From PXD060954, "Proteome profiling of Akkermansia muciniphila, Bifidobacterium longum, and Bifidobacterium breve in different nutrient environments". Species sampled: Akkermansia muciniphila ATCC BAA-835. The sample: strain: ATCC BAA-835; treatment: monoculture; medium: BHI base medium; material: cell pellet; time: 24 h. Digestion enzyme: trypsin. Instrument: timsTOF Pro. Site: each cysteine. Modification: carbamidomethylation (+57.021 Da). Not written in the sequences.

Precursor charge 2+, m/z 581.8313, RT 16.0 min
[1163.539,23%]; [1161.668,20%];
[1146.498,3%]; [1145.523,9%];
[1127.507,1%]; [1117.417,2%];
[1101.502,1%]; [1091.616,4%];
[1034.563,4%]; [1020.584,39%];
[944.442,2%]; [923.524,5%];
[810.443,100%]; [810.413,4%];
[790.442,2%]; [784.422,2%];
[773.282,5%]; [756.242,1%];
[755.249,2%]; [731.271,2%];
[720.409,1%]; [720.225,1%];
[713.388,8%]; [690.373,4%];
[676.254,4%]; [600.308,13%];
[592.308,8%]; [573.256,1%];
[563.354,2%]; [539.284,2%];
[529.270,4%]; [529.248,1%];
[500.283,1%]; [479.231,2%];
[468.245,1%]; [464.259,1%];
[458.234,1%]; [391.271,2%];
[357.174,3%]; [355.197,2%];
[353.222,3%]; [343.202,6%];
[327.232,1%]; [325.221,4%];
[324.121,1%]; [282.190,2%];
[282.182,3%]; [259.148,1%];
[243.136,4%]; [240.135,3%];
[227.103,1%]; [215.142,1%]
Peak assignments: 458.234 [y4], 529.270 [y5 +A], 600.308 [y6 +A], 713.388 [y7 +I], 810.443 [y8 +P], 923.524 [y9 +L], 1020.584 [y10 +P], 1091.616 [y11 +A], 240.135 [b3 +AAP], 353.222 [b4 +L], 563.354 [b6 +PI], 325.221 [a4], 282.182 [internal-APL], 468.245 [internal-PIAAD], 539.284 [internal-PIAADA]
Leading candidate: AAPLPIAADAPR
How sure: 0.99
Mods: none | Calculated monoisotopic mass: 1161.6506 Da | Share of listed intensity explained: 59% | Cleavages seen: 8 of 11 | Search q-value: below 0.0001 | Protein: peptide-methionine (R)-S-oxide reductase (Amuc_1329, B2UKN0) | Observed mass: 1161.648 Da | Residues the ladder does not order: D9-R12
Likely also present: LENPEKPFVVIM[Oxidation]GGAK, 3+, precursor 582.31. Ions: 357.174 [b3], 592.308 [y6], 790.442 [y8], 1034.563 [y10]